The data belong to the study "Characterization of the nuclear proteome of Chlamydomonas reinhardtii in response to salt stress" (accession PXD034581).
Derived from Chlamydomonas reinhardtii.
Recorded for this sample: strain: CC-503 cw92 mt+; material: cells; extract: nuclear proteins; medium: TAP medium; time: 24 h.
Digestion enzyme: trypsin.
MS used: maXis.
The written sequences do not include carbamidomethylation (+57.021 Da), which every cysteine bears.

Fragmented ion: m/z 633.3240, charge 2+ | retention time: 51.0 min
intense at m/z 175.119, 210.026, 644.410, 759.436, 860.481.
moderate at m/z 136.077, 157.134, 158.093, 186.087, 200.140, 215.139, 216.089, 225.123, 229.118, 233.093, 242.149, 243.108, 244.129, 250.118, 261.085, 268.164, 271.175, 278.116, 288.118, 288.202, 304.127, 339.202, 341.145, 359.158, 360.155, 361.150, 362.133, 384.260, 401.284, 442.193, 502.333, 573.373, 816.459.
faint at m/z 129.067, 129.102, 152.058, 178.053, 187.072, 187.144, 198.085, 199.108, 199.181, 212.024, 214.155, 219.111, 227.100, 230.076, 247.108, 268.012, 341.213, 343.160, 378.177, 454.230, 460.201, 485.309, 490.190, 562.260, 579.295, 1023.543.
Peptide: GANYTDAATLIR
Estimated confidence: 99%
Next best: none found
Formula: C54H88N16O19 | Monoisotopic mass: 1264.6412 Da | Share of listed intensity explained: 55% | From protein: DNA-directed RNA polymerase subunit beta (CHLRE_07g322176v5, A0A2K3DJ39) | Protein positions: 219-230 | Order taken from the database: G1-A2
What each peak is: b2 (129.07) | immonium Y (136.08) | y1-NH3 (158.09) | y1 (175.12) | int AN (186.09) | int DA (187.07) | int TL-CO (187.14) | int TL (215.14) | b3 (243.11) | int AAT (244.13) | y2-NH3 (271.18) | int TDA (288.12) | y2 (288.20) | int TDAA (359.16) | y3-NH3 (384.26) | y3 (401.28) | y4-NH3 (485.31) | b5-NH3 (490.19) | y4 (502.33) | y5 (573.37) | y6 (644.41) | y7 (759.44) | y8 (860.48) | y9 (1023.54)